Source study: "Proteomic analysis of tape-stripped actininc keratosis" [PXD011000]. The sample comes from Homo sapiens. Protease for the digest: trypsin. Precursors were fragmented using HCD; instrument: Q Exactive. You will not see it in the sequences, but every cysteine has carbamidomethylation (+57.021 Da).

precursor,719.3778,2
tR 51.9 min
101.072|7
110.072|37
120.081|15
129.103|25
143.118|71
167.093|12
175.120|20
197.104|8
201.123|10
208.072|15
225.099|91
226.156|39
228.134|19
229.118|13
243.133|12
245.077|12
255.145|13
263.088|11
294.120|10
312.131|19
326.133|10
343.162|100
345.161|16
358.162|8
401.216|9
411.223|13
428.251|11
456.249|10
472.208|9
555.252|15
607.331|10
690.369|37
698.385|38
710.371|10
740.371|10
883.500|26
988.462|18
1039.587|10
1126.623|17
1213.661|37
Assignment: SHSSGVGKPLSPER, probability 0.99
Matched intensity: 48%
Bond coverage: 7 of 13
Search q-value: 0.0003
Protein match: Histidine ammonia-lyase (HAL, P42357)
Protein positions: 193-206
Neutral mass: 1436.741 Da
Residues whose order the peaks leave open: S1-H2, G5-V6, G7-K8, P9-S11, P12-E13
Explained peaks:
101.072|7 "none"
110.072|37 "imm(H)"
120.081|15 "none"
129.103|25 "none"
143.118|71 "none"
167.093|12 "none"
175.120|20 "y1"
197.104|8 "a2"
201.123|10 "internal LS"
208.072|15 "none"
225.099|91 "b2"
226.156|39 "internal KP"
228.134|19 "none"
229.118|13 "none"
243.133|12 "none"
245.077|12 "none"
255.145|13 "none"
263.088|11 "none"
294.120|10 "b3-H2O"
312.131|19 "b3"
326.133|10 "none"
343.162|100 "none"
345.161|16 "none"
358.162|8 "none"
401.216|9 "y3"
411.223|13 "none"
428.251|11 "none"
456.249|10 "none"
472.208|9 "none"
555.252|15 "b6"
607.331|10 "y12++"
690.369|37 "none"
698.385|38 "y6"
710.371|10 "parent-H2O++"
740.371|10 "b8"
883.500|26 "y8"
988.462|18 "none"
1039.587|10 "y10"
1126.623|17 "y11"
1213.661|37 "y12"